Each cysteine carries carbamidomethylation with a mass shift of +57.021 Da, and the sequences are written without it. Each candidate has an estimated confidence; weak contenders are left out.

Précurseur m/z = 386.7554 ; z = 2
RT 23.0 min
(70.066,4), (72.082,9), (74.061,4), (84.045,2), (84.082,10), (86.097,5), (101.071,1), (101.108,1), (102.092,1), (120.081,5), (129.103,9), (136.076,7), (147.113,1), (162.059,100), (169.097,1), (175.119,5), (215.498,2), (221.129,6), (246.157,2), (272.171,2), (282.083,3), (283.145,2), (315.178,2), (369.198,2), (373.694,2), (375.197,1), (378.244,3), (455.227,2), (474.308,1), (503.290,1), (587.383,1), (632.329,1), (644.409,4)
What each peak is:
| m/z | ion |
|---|---|
| 84.082 | K-17 immonium |
| 72.082 | V immonium |
| 86.097 | L/I immonium |
| 175.119 | y1 |
| 74.061 | T immonium |
| 644.409 | y6 |
| 378.244 | p-17(2+) |
| 474.308 | y4 |
| 169.097 | b2-17 |
| 101.108 | a1 |
| 587.383 | y5 |
Suggested sequence: KGLVTVR
Certainty: fairly confident
Elemental formula: C34H65N11O9
Calculated mass: 771.4967 Da

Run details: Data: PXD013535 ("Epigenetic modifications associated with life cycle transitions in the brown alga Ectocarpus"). This one is from Ectocarpus siliculosus. Proteolytic enzyme: trypsin. Instrument: Q Exactive HF-X, HCD.